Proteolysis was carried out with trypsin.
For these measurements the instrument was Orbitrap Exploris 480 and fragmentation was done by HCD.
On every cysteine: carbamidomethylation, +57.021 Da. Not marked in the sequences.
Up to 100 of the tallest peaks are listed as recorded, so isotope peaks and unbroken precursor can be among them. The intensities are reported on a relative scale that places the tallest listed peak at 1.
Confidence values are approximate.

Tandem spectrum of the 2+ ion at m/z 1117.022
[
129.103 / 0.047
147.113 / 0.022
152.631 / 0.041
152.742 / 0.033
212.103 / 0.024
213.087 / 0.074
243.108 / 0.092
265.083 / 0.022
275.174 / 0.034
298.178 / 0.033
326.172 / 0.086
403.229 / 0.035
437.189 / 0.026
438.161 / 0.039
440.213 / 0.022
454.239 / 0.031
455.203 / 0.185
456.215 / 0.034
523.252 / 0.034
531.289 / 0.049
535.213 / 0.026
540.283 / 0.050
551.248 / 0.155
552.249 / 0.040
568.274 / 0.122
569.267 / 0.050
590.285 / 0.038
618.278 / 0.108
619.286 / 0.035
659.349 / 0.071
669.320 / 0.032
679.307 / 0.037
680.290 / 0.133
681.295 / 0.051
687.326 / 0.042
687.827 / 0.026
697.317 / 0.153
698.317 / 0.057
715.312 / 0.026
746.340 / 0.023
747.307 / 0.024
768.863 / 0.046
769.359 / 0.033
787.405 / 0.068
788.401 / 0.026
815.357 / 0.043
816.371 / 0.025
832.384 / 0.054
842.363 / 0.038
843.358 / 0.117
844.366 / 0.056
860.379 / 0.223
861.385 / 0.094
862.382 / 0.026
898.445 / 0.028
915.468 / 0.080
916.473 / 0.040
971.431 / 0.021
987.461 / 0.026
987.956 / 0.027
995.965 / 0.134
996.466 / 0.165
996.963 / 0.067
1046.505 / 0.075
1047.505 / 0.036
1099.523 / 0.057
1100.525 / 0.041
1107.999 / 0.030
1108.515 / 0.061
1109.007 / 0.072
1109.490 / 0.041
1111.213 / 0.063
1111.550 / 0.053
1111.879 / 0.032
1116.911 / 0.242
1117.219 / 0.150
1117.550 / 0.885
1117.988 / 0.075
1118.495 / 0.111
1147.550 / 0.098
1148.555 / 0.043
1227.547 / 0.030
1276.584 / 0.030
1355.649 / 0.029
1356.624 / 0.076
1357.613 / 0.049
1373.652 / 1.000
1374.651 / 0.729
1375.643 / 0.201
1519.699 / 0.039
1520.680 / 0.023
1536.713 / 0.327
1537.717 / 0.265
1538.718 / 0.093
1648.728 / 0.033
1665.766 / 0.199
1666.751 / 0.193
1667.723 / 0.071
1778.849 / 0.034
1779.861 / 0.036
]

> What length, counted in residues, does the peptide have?
The peptide has 19 residues.

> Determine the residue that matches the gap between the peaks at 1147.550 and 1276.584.
The step is 129.034; glutamate (E) has residue mass 129.043 and matches it.

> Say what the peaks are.
- 129.103: y1-H2O+
- 147.113: y1+
- 212.103: internal-NP
- 213.087: internal-PD
- 243.108: b3+
- 275.174: y2+
- 326.172: internal-PDI
- 403.229: y3+
- 438.161: b5-NH3+
- 440.213: internal-NPDI
- 531.289: y4+
- 540.283: a6+
- 551.248: b6-NH3+
- 552.249: b6-NH3+ iso1
- 568.274: b6+
- 618.278: internal-PDIEY
- 619.286: internal-PDIEY iso1
- 659.349: y5+
- 669.320: a7+
- 679.307: b7-H2O+
- 680.290: b7-NH3+
- 681.295: b7-NH3+ iso1
- 687.326: y11++
- 687.827: y11++ iso1
- 697.317: b7+
- 698.317: b7+ iso1
- 715.312: internal-PETMQQ
- 768.863: y12++
- 769.359: y12++ iso1
- 787.405: y6+
- 788.401: y6+ iso1
- 832.384: a8+
- 842.363: b8-H2O+
- 843.358: b8-NH3+
- 844.366: b8-NH3+ iso1
- 860.379: b8+
- 861.385: b8+ iso1
- 862.382: b8+ iso2
- 898.445: y7-NH3+
- 915.468: y7+
- 916.473: y7+ iso1
- 987.461: y16-NH3++
- 987.956: y16-NH3++ iso1
- 995.965: y16++
- 996.466: y16++ iso1
- 996.963: y16++ iso2
- 1046.505: y8+
- 1047.505: y8+ iso1
- 1107.999: precursor-H2O++
- 1108.515: precursor-NH3++
- 1109.007: precursor-NH3++ iso1
- 1147.550: y9+
- 1148.555: y9+ iso1
- 1276.584: y10+
- 1355.649: y11-H2O+
- 1356.624: y11-NH3+
- 1373.652: y11+
- 1374.651: y11+ iso1
- 1375.643: y11+ iso2
- 1519.699: y12-NH3+
- 1536.713: y12+
- 1537.717: y12+ iso1
- 1538.718: y12+ iso2
- 1648.728: y13-NH3+
- 1665.766: y13+
- 1778.849: y14+
- 1779.861: y14+ iso1

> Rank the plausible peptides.
AGNPDIEYPETMQQQQQQK
Certainty: very strong, 99%

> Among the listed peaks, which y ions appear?
y1, y2, y3, y4, y5, y6, y7, y8, y9, y10, y11, y12, y13, y14 and y16.

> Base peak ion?
The annotation at m/z 1373.652 is y11+, which stands for the last 11 residues (PETMQQQQQQK), charge 1+.

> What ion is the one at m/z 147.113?
m/z 147.113 is identified as y1+, representing the last residue (K), charge 1+.